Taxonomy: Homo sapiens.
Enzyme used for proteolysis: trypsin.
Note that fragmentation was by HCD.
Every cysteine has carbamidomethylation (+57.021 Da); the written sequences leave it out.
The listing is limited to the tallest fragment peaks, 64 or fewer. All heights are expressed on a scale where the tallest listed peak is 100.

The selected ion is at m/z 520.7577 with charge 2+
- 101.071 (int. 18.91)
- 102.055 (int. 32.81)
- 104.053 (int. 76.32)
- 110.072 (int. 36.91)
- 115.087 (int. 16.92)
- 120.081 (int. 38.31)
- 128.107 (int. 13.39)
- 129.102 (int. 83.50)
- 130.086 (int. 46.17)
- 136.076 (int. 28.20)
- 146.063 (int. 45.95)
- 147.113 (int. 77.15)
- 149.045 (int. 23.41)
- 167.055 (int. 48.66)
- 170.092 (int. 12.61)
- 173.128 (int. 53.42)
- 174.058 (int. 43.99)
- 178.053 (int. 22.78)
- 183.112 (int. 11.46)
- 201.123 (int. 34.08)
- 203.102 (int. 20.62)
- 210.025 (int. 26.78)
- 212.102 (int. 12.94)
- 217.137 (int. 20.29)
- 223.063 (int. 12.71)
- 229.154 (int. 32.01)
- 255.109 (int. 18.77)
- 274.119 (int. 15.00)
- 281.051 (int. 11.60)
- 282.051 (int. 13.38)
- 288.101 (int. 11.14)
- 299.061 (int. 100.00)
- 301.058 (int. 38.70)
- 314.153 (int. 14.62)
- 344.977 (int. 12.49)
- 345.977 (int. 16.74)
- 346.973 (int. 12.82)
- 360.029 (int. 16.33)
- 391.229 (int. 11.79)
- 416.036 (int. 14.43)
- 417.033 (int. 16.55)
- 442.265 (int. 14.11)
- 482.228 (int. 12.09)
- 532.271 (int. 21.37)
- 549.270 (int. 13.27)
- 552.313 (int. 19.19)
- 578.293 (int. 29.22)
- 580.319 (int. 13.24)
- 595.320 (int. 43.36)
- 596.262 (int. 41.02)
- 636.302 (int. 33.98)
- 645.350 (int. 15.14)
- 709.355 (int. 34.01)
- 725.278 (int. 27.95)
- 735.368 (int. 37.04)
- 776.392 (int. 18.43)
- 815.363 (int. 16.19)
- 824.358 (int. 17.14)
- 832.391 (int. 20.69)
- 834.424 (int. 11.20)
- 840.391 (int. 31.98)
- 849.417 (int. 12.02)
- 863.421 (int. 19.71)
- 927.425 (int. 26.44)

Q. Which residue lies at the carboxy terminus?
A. That is lysine (K).

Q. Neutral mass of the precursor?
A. Subtract 1.00728 from the m/z and multiply the result by 2: 1039.501 Da.

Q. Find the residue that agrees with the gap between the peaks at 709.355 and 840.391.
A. Gap of 131.036 observed, consistent with residue mass 131.040 for methionine (M).

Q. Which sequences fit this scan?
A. LSMINTM[+15.9949]SK
P(correct): 99%

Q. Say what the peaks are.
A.
129.102	y1-H2O
147.113	y1
104.053	imm(M)
173.128	a2
130.086	y1-NH3
596.262	y5
201.123	b2
709.355	y6
840.391	y7
927.425	y8
532.271	y5-CH4SO
776.392	y7-CH4SO
314.153	b3-H2O
482.228	y4
183.112	b2-H2O

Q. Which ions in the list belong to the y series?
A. y1, y4, y5, y6, y7 and y8.

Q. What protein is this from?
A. Endophilin-A1 (SH3GL2, Q99962), residues 68 to 76.

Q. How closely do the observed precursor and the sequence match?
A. The deviation from the calculated m/z of 520.7594 is -3.2 ppm.

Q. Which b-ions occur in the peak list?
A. b2.